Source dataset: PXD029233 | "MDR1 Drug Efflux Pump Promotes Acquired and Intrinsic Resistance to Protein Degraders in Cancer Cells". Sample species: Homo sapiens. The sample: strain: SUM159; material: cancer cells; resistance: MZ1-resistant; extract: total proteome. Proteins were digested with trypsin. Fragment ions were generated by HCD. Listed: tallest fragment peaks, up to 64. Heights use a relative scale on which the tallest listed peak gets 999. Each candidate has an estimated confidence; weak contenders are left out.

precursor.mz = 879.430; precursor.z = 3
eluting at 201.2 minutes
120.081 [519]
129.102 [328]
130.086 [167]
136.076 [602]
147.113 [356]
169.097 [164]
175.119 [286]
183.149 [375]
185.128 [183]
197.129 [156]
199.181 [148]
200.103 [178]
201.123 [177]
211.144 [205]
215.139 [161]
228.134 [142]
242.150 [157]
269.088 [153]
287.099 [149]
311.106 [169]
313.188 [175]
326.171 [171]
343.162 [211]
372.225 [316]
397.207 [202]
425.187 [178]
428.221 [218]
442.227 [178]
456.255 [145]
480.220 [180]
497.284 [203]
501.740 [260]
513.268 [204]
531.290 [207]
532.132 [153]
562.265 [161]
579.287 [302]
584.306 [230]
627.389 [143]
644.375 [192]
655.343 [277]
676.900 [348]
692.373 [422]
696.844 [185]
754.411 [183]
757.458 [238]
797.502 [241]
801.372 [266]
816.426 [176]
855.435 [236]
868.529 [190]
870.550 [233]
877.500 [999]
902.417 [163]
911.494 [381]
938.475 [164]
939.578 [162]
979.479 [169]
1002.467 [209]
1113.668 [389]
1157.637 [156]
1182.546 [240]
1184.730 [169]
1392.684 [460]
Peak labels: y1 147.113; y7 938.475; y9 1182.546; y11 1392.684; y11²⁺ 696.844; b4 480.220; b5 579.287; b6 692.373; b7 855.435; b7²⁺ 428.221; b8 1002.467; b8²⁺ 501.740; y1-H2O 129.102; y1-NH3 130.086; int(PID) 326.171; imm Y 136.076
Proposed peptide: (carb)-HGLEVIYM(ox)IEPIDEYC(cam)VQQLK 0.30 / none of these 0.70
Measured neutral mass: 2635.268 Da